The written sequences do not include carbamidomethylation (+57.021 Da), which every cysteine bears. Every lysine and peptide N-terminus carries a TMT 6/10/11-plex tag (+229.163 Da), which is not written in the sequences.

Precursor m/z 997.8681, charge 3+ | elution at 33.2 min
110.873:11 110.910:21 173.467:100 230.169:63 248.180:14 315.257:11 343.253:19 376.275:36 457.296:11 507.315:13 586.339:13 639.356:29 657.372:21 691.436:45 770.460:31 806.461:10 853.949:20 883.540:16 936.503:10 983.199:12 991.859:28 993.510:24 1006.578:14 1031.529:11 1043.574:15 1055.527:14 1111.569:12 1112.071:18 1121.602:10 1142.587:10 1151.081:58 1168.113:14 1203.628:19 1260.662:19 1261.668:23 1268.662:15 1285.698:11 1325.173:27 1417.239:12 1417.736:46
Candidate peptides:
#1 INEAIICLETGVGDRDSIDAIMK, secure
Calculated monoisotopic mass: 2990.5822 Da
Precursor mass error: +0.1 ppm
Explained intensity: 67%
Backbone bonds with an ion: 15 of 22
From protein: 3-hydroxybutyryl-CoA dehydrogenase-like protein (CTHT_0029120, G0S824)
Residues: 232-254
Species: Chaetomium thermophilum
Measured neutral mass: 2990.582 Da
Stretches of unproven order: L8-E9, T10-D14, S17-I18, A20-I21
Peaks accounted for: 230.17 [tag ion], 315.26 [a1], 343.25 [b1], 376.28 [y1], 457.30 [b2], 507.32 [y2], 586.34 [b3], 639.36 [y9++], 657.37 [b4], 691.44 [y4], 770.46 [b5], 806.46 [y5], 853.95 [y14++], 883.54 [b6], 991.86 [parent-H2O+++], 993.51 [b16++], 1006.58 [y7], 1043.57 [b7], 1111.57 [y18++], 1112.07 [y18++ M+1], 1121.60 [y8], 1151.08 [b19++], 1168.11 [y19++], 1203.63 [y20++], 1268.66 [b9-NH3], 1285.70 [b9], 1325.17 [y22++]

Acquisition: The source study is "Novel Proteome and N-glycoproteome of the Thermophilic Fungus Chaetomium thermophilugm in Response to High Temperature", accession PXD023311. The biological material was derived from Thermochaetoides thermophila. Peptides were generated by digestion with trypsin. Spectra from Q Exactive Plus, fragmentation method HCD.